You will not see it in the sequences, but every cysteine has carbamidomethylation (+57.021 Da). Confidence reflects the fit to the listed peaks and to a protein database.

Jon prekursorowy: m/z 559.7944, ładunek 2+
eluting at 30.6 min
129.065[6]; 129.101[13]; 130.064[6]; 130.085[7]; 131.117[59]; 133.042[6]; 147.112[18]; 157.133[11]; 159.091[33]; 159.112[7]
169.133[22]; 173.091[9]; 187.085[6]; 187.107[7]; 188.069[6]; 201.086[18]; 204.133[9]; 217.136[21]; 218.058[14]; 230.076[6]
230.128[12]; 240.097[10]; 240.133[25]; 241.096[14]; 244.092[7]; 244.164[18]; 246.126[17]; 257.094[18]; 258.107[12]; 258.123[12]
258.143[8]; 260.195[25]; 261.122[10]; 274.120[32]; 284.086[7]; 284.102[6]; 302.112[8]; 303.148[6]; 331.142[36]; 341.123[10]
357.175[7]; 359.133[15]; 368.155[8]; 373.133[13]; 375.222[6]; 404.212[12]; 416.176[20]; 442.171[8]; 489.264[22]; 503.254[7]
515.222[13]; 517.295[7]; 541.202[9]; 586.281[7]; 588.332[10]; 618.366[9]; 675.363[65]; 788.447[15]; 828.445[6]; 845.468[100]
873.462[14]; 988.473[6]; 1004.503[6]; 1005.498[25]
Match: LCGISVNDIK
Confidence: 99%
Mods: only the fixed ones; Calculated mass: 1117.5801 Da; Backbone bonds with an ion: 9 of 9; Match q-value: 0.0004
Identified fragments:
mz,ion
845.468,y8+
675.363,y6+
331.142,b3+
274.120,b2+
1005.498,y9+
260.195,y2+
240.133,internal GIS-H2O
489.264,y4+
416.176,internal SVND
147.112,y1+
246.126,a2+
788.447,y7+
218.058,internal CG
129.101,y1-H2O+
588.332,y5+
258.143,internal GIS
130.085,y1-NH3+
503.254,y9++
159.112,internal SV-CO
187.107,internal SV
133.042,imm C(cam)
230.076,internal ND
303.148,a3+
988.473,y9-NH3+
828.445,y8-NH3+
375.222,y3+

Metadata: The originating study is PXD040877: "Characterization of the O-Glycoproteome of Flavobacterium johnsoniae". The sample originates from Flavobacterium johnsoniae UW101. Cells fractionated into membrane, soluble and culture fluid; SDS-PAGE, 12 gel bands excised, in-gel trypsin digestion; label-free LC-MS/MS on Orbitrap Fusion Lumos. Sample details: strain: UW101; material: soluble fraction; extract: SDS-PAGE gel bands, trypsin digest. Proteolysis was carried out with trypsin. Instrument for these spectra: Orbitrap Fusion Lumos.